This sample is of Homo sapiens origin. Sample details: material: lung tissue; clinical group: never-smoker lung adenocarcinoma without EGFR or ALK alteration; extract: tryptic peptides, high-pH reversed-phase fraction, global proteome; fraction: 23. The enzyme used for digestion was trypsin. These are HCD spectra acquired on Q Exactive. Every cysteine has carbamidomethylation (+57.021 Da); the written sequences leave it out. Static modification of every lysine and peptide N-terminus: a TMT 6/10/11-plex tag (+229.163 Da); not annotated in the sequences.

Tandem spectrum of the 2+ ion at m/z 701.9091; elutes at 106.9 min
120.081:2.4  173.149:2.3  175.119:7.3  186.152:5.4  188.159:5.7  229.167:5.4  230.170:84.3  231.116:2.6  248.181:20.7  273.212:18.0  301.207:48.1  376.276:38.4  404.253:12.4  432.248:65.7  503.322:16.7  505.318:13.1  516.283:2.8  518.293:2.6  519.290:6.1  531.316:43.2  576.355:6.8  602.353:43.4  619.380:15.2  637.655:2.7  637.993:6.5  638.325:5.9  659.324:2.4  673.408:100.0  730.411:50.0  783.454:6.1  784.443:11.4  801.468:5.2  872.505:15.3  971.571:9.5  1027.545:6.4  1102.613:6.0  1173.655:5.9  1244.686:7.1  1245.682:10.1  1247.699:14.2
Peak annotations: 376.276 (y1 +K) | 505.318 (y2 +E) | 576.355 (y3 +A) | 673.408 (y4 +P) | 801.468 (y5 +Q) | 872.505 (y6 +A) | 971.571 (y7 +V) | 1102.613 (y8 +M) | 301.207 (b1 +A) | 432.248 (b2 +M) | 531.316 (b3 +V) | 602.353 (b4 +A) | 730.411 (b5 +Q) | 1027.545 (b8 +PAE) | 783.454 (y5-H2O) | 784.443 (y5-NH3) | 273.212 (a1) | 404.253 (a2) | 503.322 (a3) | 231.116 (internal-MV) | 230.170 (intact tag)
Likeliest peptide: AMVAQPAEK
Reliability: near certain
Mods: only the fixed ones
Elemental formula: C56[13C]8H109N13[15N]2O17S
Explained intensity: 82%
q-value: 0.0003